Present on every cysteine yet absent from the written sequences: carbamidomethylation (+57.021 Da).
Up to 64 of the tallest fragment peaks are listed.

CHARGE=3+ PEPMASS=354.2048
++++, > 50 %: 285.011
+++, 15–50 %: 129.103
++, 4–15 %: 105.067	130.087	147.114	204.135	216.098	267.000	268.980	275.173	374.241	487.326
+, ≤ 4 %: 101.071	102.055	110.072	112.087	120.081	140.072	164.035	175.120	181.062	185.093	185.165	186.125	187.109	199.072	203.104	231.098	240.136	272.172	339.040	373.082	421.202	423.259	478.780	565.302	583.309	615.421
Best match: SQTEKLVAGK
Est. probability: 0.99
Also possible: none in contention
Mods: none
Elemental formula: C45H81N13O16
Calculated monoisotopic mass: 1059.5924 Da
Precursor error: +0.1 ppm
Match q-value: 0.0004
From protein: Semenogelin-1 (SEMG1, P04279)
Observed mass: 1059.593 Da
Fragment ions: y1 = 147.114, y2 = 204.135, y3 = 275.173, y4 = 374.241, y5 = 487.326, y6 = 615.421, y8++ = 423.259, b2 = 216.098, y1-H2O = 129.103, y1-NH3 = 130.087, y2-H2O = 186.125, y2-NH3 = 187.109, y9-NH3++ = 478.780, b2-NH3 = 199.072, immonium Q = 101.071, immonium E = 102.055

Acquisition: The sample was obtained from Homo sapiens. Experimental condition: material: sperm; extract: acid-extracted protamines, gel bands of protamine 1 and 2. The peptides result from digestion with trypsin. MS used: Orbitrap Fusion Lumos.